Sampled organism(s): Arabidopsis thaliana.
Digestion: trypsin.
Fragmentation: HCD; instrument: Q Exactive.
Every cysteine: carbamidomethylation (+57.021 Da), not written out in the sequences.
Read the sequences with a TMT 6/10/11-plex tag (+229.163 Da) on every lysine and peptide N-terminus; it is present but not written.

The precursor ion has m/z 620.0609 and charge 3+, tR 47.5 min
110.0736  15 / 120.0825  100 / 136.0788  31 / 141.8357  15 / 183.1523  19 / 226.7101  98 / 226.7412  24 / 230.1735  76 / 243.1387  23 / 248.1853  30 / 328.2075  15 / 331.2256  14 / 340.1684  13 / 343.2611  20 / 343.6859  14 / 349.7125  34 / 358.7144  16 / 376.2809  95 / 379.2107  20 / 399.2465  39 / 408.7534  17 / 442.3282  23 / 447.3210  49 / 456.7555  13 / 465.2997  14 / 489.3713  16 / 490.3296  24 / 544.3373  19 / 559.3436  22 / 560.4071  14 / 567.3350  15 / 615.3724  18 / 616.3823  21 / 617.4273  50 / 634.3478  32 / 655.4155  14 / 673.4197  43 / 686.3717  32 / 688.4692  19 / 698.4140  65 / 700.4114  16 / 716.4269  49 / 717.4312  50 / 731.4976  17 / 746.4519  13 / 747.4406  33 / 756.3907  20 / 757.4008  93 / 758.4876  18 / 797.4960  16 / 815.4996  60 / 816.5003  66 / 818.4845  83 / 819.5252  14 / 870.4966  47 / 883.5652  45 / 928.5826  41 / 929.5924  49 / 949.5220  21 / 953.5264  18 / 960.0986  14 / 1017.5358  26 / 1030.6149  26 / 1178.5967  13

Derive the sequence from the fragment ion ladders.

The precursor ion (m/z 620.0609, charge 3+) has a neutral mass of 1857.161 Da.

From a start of water plus a proton (19.018), the y ions read from the C-terminal end:
y1 376.2809: +357.2631 = K(+229.16)
y2 447.3210: +71.0401 = A
y3 560.4071: +113.0861 = L/I
y4 617.4273: +57.0202 = G
y5 688.4692: +71.0419 = A
Taking the last y ion from MH+ leaves 1169.70 = an unresolved gap

Take a proton (1.007) as the start and read the b series from the N-terminus:
b1 331.2256: +330.2183 = T with the terminal +229.16
b3 544.3373: +213.1117 = a gap consistent with G + R, or N + V
b4 615.3724: +71.0351 = A
b5 716.4269: +101.0545 = T
b6 815.4996: +99.0727 = V
b7 928.5826: +113.0830 = L/I

The complement of y 688.4692 lies 242.12 from b 928.5826: a gap consistent with E + L/I

These singly charged ions give only part of the sequence: T{213.1117}ATVL{242.12}AGLAK. Leu and Ile weigh the same, so both are written L.

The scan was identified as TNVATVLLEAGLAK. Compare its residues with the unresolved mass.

The gap of 213.1117 is NV, calculated 213.111.
The gap of 242.12 is LE, calculated 242.127.
The whole peptide comes to 1857.134 Da, against 1857.161 measured.

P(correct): 99%
Assigned peaks: 230.1735 is intact tag, 331.2256 is b1, 376.2809 is y1, 447.3210 is y2, 544.3373 is b3, 560.4071 is y3, 615.3724 is b4, 617.4273 is y4, 688.4692 is y5, 698.4140 is b5-H2O, 716.4269 is b5, 797.4960 is b6-H2O, 815.4996 is b6, 928.5826 is b7, 929.5924 is parent(2+)